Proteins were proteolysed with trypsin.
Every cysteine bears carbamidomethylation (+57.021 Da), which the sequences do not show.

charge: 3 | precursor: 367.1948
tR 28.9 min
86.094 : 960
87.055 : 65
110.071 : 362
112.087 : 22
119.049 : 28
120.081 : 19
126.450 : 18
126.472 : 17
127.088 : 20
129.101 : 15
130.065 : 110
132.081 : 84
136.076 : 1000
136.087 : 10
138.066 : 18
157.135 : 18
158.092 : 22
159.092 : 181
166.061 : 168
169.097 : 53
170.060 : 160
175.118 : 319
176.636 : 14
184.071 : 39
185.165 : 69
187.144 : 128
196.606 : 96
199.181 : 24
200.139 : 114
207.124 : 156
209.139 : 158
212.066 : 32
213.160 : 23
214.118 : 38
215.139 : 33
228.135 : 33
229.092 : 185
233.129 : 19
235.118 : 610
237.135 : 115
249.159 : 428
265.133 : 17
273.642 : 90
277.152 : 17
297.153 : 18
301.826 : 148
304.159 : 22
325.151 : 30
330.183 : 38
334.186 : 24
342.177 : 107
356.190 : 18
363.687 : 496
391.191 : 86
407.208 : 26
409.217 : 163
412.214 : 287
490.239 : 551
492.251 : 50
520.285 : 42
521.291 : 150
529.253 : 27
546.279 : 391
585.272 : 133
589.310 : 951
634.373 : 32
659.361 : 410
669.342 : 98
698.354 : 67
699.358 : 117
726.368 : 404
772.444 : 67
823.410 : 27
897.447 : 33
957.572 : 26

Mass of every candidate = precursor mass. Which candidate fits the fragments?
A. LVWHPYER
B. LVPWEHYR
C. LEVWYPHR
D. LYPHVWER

D (LYPHVWER). Matches (b and y ions) = 3 for A, 2 for B, 1 for C and 9 for D.

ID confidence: 99%
Annotated peaks:
86.094	immonium L/I
110.071	immonium H
112.087	immonium R-NH3
136.076	immonium Y
158.092	y1-NH3
159.092	immonium W
175.118	y1
207.124	int. PH-CO
209.139	int. HV-CO
235.118	int. PH
237.135	int. HV
249.159	a2
277.152	b2
304.159	y2
334.186	int. PHV
356.190	b3-H2O
363.687	y5++
412.214	y6++
490.239	y3
589.310	y4
726.368	y5
823.410	y6